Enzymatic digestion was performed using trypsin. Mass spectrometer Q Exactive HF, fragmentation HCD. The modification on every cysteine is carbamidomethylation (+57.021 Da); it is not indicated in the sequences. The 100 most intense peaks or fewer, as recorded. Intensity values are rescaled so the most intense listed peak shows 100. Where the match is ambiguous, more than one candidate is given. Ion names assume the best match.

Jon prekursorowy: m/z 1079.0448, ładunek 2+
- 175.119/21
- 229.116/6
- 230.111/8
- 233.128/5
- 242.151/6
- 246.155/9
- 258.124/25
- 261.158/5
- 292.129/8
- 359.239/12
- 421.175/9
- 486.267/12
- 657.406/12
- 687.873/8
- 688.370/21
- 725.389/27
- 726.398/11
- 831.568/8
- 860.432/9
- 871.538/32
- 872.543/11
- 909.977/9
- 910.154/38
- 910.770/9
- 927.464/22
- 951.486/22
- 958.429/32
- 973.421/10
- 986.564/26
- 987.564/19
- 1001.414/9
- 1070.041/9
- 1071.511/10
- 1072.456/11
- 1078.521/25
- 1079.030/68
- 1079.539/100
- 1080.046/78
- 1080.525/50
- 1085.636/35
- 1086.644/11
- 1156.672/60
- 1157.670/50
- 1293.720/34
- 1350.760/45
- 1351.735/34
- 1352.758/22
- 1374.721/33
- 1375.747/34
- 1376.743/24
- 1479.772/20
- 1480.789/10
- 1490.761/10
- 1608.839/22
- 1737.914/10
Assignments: 175.119 is y1 +R | 246.155 is y2 +A | 359.239 is y3 +L | 657.406 is y6 +QAV | 871.538 is y8 +TI | 986.564 is y9 +D | 1085.636 is y10 +V | 1156.672 is y11 +A | 1293.720 is y12 +H | 1350.760 is y13 +G | 1608.839 is y15 +EE | 258.124 is b2 +AW | 1001.414 is b8 | 1072.456 is b9 +A | 860.432 is y16-NH3(2+) | 973.421 is a8 | 1070.041 is p-H2O(2+) | 242.151 is int. IQ | 292.129 is int. YQ | 421.175 is int. YQE | 872.543 is y8 isotope | 987.564 is y9 isotope | 1086.644 is y10 isotope | 1157.670 is y11 isotope
Possible sequences:
1. AWYQEEGHAVDTIQAVLAR (very strong)
Modifications: none; Monoisotopic mass: 2156.0651 Da; Error: +4.6 ppm; Cleavages seen: 12 of 18; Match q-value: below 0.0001